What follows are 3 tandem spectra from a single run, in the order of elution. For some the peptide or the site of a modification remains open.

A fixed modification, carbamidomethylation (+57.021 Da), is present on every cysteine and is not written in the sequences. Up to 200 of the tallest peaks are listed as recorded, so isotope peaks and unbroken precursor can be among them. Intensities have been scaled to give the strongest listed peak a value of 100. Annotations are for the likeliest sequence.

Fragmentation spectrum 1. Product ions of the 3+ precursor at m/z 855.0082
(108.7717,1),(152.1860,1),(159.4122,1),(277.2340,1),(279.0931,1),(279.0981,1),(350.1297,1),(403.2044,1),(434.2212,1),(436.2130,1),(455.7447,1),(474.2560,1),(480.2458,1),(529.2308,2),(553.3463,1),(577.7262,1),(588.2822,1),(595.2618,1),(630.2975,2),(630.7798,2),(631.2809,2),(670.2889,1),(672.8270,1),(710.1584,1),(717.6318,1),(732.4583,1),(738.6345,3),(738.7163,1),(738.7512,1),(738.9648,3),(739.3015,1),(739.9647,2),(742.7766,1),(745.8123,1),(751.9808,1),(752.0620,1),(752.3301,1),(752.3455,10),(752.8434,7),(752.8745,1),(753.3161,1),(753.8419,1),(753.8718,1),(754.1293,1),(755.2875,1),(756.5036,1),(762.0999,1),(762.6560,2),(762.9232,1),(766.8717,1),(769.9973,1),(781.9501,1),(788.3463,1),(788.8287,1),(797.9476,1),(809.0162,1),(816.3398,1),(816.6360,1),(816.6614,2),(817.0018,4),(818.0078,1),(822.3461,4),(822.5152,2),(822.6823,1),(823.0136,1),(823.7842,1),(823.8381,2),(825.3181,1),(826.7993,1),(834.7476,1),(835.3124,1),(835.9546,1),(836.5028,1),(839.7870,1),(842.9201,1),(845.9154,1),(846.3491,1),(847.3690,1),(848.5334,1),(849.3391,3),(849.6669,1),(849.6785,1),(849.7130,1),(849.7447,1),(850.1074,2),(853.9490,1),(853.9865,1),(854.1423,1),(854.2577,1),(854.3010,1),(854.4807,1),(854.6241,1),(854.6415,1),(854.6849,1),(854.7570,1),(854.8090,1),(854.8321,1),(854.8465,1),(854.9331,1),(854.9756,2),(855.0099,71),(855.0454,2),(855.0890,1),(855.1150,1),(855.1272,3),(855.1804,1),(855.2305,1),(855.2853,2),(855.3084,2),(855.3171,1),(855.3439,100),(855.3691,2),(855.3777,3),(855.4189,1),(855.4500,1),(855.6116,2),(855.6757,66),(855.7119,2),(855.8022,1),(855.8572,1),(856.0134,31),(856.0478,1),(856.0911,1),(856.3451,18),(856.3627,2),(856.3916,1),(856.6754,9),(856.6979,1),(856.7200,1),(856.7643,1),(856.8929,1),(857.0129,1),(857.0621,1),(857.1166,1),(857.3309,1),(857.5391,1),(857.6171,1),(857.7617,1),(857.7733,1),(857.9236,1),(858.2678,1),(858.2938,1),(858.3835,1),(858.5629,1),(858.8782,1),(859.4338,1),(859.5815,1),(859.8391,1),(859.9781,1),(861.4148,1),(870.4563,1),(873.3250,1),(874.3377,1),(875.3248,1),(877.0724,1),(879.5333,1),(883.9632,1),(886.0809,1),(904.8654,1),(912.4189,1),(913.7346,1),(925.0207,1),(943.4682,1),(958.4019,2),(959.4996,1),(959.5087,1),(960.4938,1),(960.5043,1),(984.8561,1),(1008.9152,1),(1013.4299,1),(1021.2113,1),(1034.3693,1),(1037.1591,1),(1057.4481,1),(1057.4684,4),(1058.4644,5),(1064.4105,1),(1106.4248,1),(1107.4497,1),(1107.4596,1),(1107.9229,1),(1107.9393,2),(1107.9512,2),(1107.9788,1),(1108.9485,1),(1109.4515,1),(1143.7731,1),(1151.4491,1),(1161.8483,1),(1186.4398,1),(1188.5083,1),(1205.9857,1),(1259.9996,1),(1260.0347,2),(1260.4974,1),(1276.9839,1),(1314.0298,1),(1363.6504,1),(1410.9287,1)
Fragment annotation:
* 436.2130 = y_4+
* 630.2975 = y_6+ +GH
* 873.3250 = y_7+ +Y(ph)
* 1107.4497 = y_17++
* 738.6345 = y_17+++
* 279.0981 = b_2+ +DY
* 350.1297 = b_3+ +A
* 912.4189 = b_8+
* 788.3463 = b_12++
* 1064.4105 = b_16++
* 1107.9229 = b_17++ +S
* 1151.4491 = b_18++ +S
* 1186.4398 = b_19-NH3++
* 822.3461 = precursor-H3PO4+++
* 849.3391 = precursor-NH3+++
* 855.0099 = precursor+++
* 738.9648 = y_17+++ isotope
* 739.3015 = y_17+++ 2nd isotope
* 822.6823 = precursor-H3PO4+++ isotope
* 823.0136 = precursor-H3PO4+++ 2nd isotope
* 849.6669 = precursor-NH3+++ isotope
* 849.6785 = precursor-NH3+++ isotope
Hits:
  DYAPPPRDY(ph)TYRDY(ph)GHSSSR (prob. 45%)
  DYAPPPRDYTY(ph)RDY(ph)GHSSSR (prob. 35%)
  DYAPPPRDYT(ph)YRDY(ph)GHSSSR (prob. 5%)

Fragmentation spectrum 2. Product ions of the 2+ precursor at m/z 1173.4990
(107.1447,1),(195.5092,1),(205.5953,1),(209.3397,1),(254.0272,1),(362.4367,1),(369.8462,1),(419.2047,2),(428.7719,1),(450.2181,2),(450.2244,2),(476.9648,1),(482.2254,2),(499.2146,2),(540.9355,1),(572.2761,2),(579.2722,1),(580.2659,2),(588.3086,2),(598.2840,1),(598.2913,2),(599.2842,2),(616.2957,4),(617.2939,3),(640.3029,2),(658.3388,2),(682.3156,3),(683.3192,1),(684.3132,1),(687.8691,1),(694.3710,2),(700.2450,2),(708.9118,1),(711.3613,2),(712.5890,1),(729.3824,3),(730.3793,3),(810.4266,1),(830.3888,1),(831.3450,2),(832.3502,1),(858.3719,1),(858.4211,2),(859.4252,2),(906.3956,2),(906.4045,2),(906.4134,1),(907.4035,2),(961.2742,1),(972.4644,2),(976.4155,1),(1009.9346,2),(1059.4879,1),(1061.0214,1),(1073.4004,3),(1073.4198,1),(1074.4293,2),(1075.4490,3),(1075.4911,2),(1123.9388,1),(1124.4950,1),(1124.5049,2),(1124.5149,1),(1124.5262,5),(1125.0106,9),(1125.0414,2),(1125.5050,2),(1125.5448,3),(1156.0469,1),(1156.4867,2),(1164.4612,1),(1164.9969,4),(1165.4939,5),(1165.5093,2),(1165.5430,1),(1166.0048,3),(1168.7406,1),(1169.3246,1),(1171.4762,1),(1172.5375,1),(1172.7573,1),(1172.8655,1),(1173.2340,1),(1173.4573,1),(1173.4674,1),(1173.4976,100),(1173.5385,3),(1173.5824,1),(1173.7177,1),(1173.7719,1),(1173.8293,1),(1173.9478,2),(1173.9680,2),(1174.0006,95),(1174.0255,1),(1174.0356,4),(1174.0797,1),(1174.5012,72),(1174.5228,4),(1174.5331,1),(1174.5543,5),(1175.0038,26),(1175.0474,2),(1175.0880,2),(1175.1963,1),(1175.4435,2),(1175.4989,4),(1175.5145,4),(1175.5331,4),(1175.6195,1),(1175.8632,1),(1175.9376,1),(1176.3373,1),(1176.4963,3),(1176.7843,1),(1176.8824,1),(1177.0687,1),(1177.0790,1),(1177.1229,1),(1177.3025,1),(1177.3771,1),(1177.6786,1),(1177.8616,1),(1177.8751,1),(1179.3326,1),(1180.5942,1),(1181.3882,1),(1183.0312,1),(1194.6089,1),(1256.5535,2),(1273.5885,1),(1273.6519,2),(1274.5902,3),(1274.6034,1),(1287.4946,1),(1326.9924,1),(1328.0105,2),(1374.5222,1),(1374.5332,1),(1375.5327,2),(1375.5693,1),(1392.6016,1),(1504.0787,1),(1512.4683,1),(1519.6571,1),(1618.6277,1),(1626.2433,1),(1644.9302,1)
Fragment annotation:
* 450.2181 = y_4+
* 579.2722 = y_5+ +E
* 906.4045 = y_8+ +PET
* 1073.4004 = y_9+ +S(ph)
* 1287.4946 = y_11+ +DV
* 1374.5332 = y_12+ +S
* 616.2957 = b_7+
* 729.3824 = b_8+ +I
* 858.4211 = b_9+ +E
* 972.4644 = b_10+ +N
* 1059.4879 = b_11+ +S
* 1273.5885 = b_13+ +DV
* 906.3956 = y_16-H2O++
* 499.2146 = b_6-H2O+
* 598.2840 = b_7-H2O+
* 711.3613 = b_8-H2O+
* 1256.5535 = b_13-NH3+
* 1519.6571 = b_15-H2O+
* 1124.5049 = precursor-H3PO4++
* 1164.9969 = precursor-NH3++
* 1173.4976 = precursor++
* 859.4252 = b_9+ isotope
* 907.4035 = y_8+ isotope
* 1165.4939 = precursor-NH3++ isotope
* 1166.0048 = precursor-NH3++ 2nd isotope
Hits:
  AAGDTTVIENSDVS(ph)PETESSEK (prob. 90%)
Modifications: phosphorylation on S14
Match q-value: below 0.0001
Protein: Kinectin (KTN1, Q86UP2)
Order not shown by the fragments: A1-V7, D12-V13, P15-T17, S19-K22

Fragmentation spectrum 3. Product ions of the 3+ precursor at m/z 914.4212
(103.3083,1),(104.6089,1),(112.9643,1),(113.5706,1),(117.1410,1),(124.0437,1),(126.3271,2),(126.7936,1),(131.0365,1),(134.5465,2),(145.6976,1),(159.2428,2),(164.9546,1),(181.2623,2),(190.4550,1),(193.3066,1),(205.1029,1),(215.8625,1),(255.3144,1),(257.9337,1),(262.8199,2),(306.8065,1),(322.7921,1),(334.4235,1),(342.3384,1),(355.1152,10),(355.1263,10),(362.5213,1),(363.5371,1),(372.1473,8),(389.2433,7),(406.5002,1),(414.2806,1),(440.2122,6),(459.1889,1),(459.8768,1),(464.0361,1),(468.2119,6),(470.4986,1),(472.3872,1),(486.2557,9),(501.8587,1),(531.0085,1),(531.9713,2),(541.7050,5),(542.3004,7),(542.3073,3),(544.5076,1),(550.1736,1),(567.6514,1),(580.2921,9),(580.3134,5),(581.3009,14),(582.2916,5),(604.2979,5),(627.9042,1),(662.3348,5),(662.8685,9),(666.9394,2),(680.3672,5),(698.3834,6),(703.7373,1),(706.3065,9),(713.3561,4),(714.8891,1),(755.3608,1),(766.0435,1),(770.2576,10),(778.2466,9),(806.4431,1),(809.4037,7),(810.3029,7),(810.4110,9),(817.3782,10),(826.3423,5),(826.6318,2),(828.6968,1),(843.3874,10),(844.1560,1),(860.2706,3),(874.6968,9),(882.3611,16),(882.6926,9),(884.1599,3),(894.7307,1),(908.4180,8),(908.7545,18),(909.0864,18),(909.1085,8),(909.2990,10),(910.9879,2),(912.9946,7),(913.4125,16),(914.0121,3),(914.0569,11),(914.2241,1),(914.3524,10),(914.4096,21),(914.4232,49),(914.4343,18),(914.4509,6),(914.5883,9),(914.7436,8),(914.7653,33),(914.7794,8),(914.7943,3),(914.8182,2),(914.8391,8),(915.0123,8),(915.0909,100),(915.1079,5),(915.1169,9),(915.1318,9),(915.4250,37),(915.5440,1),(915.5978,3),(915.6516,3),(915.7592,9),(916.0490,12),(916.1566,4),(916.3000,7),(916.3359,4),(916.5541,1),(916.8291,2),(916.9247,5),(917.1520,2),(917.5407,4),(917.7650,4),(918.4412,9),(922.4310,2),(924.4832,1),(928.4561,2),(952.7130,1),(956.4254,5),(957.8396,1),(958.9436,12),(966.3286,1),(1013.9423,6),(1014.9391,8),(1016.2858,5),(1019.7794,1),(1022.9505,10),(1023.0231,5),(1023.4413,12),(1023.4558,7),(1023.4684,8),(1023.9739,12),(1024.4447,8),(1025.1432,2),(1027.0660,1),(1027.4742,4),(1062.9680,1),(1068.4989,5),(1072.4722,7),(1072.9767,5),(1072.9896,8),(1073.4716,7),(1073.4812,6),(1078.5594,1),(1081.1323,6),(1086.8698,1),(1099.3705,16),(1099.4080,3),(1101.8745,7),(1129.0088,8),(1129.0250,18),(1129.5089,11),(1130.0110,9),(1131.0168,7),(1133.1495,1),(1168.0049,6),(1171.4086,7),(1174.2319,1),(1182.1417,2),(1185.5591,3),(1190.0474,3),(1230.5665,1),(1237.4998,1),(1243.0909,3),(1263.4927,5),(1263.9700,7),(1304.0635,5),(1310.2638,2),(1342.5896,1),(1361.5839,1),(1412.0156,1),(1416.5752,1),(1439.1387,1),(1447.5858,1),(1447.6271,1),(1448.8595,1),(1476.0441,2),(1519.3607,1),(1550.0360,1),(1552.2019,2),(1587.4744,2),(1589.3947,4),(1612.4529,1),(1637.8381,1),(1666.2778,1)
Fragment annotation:
* 389.2433 = y_3+ +LEK
* 1230.5665 = y_9+
* 1022.9505 = y_16++
* 1072.4722 = y_17++ +V
* 1129.0250 = y_18++ +L
* 1185.5591 = y_19++ +I
* 372.1473 = b_3+ +QEN
* 1062.9680 = b_17++
* 486.2557 = y_4-H2O+
* 843.3874 = y_13-H2O++
* 1013.9423 = y_16-H2O++
* 355.1263 = b_3-NH3+
* 468.2119 = b_4-NH3+
* 580.3134 = b_5-H2O+
* 581.3009 = b_5-NH3+
* 680.3672 = b_6-NH3+
* 809.4037 = b_7-NH3+
* 1168.0049 = b_19-H2O++
* 908.4180 = precursor-H2O+++
* 908.7545 = precursor-NH3+++
* 914.4232 = precursor+++
* 909.0864 = precursor-NH3+++ isotope
* 1023.4558 = y_16++ isotope
* 1072.9767 = y_17++ isotope
* 1073.4716 = y_17++ 2nd isotope
* 1073.4812 = y_17++ 2nd isotope
Hits:
  QENILVEPDTDEQRDY(ph)VIDLEK (prob. 90%)
Modifications: phosphorylation on Y16
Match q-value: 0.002
Protein: DNA replication complex GINS protein SLD5 (GINS4, Q9BRT9)
Order not shown by the fragments: Q1-N3, E7-Q13, R14-V17, I18-D19, L20-K22

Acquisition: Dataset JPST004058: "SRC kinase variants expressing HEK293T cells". The sample material stems from Homo sapiens. The sample: strain: HEK293T; material: cell lysate; extract: TiO2 phosphopeptide enrichment. Digestion was done with trypsin.